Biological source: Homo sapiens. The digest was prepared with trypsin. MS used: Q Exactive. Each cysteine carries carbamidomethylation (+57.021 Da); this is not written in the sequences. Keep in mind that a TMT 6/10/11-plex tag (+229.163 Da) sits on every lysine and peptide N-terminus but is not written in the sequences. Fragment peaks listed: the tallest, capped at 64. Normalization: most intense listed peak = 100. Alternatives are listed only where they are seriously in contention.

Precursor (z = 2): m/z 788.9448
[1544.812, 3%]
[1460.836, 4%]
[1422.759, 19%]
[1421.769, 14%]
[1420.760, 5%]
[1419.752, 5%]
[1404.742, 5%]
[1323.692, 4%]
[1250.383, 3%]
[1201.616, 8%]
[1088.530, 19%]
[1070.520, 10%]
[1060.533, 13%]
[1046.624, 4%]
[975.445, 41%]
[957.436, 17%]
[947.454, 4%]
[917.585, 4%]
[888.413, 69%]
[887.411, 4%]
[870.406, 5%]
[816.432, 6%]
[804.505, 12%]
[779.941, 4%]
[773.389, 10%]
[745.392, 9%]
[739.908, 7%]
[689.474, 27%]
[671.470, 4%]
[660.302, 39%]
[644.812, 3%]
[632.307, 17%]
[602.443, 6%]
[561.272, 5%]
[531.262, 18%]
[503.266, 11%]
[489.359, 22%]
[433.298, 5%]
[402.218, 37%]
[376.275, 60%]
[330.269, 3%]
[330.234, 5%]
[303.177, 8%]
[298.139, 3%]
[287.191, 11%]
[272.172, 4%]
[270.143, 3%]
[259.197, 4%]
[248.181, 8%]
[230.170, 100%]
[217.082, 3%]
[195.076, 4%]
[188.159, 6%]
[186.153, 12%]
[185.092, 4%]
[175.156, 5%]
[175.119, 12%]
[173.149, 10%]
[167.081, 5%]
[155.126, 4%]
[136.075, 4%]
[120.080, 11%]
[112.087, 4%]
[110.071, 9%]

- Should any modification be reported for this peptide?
  No modifications to list.

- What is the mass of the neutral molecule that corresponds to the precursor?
  First m/z − 1.00728, then × 2: 1575.875 Da.

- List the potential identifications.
  GDEELDSLIK (very strong, 99%)

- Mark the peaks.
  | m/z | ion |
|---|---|
| 230.170 | tag ion |
| 259.197 | a1 |
| 287.191 | b1 |
| 376.275 | y1 |
| 402.218 | b2 |
| 489.359 | y2 |
| 503.266 | a3 |
| 531.262 | b3 |
| 602.443 | y3 |
| 632.307 | a4 |
| 660.302 | b4 |
| 671.470 | y4-H2O |
| 689.474 | y4 |
| 745.392 | a5 |
| 773.389 | b5 |
| 779.941 | p-H2O^2+ |
| 804.505 | y5 |
| 870.406 | b6-H2O |
| 888.413 | b6 |
| 917.585 | y6 |
| 947.454 | a7 |
| 957.436 | b7-H2O |
| 975.445 | b7 |
| 1046.624 | y7 |
| 1060.533 | a8 |
| 1070.520 | b8-H2O |
| 1088.530 | b8 |
| 1201.616 | b9 |

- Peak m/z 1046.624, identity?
  The identity of the m/z 1046.624 peak is y7: the last 7 residues (ELDSLIK), charge 1+.